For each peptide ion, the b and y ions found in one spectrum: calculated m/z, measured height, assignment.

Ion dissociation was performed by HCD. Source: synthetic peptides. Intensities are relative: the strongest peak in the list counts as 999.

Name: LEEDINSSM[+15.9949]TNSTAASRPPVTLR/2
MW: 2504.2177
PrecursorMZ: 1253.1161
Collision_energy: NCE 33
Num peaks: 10
175.12 659 y1
243.13 247 b2
288.20 98 y2
389.25 114 y3
487.20 298 b4
600.29 120 b5
682.42 999 y6
685.38 144 y13++
801.36 91 b7
1010.02 108 y19++

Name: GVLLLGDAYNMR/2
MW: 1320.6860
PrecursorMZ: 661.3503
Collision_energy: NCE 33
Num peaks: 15
157.10 125 b2
175.12 274 y1
270.18 666 b3
306.16 21 y2
383.27 157 b4
420.20 29 y3
470.22 16 y8++
496.35 14 b5
583.27 67 y4
654.30 473 y5
769.33 143 y6
826.35 999 y7
939.44 676 y8
1052.52 246 y9
1165.60 62 y10

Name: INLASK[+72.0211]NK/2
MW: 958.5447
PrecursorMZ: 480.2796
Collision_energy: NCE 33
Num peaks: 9
147.11 56 y1
228.13 999 b2
261.16 364 y2
341.22 110 b3
461.27 171 y3
548.30 795 y4
619.34 839 y5
732.43 741 y6
846.47 590 y7

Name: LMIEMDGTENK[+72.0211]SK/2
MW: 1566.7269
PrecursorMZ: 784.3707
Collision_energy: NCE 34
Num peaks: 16
147.11 48 y1
234.14 99 y2
245.13 999 b2
358.22 125 b3
434.26 210 y3
487.26 110 b4
541.25 9 y9++
548.30 286 y4
677.35 160 y5
778.39 101 y6
835.42 582 y7
950.44 570 y8
1081.48 669 y9
1210.53 503 y10
1323.61 328 y11
1454.65 24 y12

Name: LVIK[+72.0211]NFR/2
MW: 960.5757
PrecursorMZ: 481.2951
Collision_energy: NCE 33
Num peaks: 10
175.12 84 y1
213.16 197 b2
318.68 13 y4++
322.19 31 y2
375.22 101 y5++
424.75 7 y6++
436.23 173 y3
636.35 447 y4
749.43 999 y5
848.50 167 y6

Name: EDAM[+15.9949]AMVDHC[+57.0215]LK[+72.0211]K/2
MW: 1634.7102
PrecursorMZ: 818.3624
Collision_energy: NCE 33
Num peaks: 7
147.11 595 y1
245.08 348 b2
316.11 691 b3
347.23 999 y2
460.31 255 y3
463.15 230 b4
534.19 190 b5

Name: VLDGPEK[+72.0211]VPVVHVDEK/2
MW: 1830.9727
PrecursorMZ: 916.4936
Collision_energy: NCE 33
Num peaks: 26
147.11 72 y1
213.16 64 b2
276.16 110 y2
328.19 31 b3
385.21 32 b4
391.18 108 y3
482.26 9 b5
490.25 95 y4
611.30 29 b6
627.31 319 y5
724.39 32 y12++
726.38 162 y6
752.90 27 y13++
810.42 11 y14++
811.42 79 b7
825.45 34 y7
910.49 46 b8
922.50 999 y8
1021.57 267 y9
1205.68 10 b11
1221.68 87 y10
1350.73 29 y11
1447.78 46 y12
1504.80 51 y13
1556.83 11 b14
1619.83 46 y14

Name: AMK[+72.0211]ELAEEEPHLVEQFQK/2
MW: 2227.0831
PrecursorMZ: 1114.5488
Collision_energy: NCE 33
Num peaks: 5
403.20 872 b3
532.24 906 b4
679.34 647 y5
778.41 522 y6
1125.61 999 y9

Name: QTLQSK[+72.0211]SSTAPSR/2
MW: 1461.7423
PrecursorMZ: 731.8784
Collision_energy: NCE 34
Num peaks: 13
175.12 999 y1
230.11 174 b2
343.20 96 b3
359.20 409 y3
430.24 185 y4
471.26 99 b4
531.29 84 y5
618.32 213 y6
705.35 494 y7
905.47 252 y8
992.50 736 y9
1120.56 360 y10
1233.64 370 y11

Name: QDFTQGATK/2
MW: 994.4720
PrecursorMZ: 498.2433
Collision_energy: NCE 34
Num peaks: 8
147.11 151 y1
244.09 318 b2
248.16 25 y2
252.64 23 y5++
391.16 27 b3
504.28 516 y5
605.33 999 y6
752.39 915 y7

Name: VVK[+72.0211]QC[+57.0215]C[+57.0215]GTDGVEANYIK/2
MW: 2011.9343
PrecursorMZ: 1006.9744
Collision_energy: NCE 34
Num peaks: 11
147.11 304 y1
199.14 420 b2
260.20 445 y2
399.26 999 b3
423.26 400 y3
537.30 505 y4
608.34 947 y5
737.38 580 y6
893.47 873 y8
1008.50 366 y9
1166.57 835 y11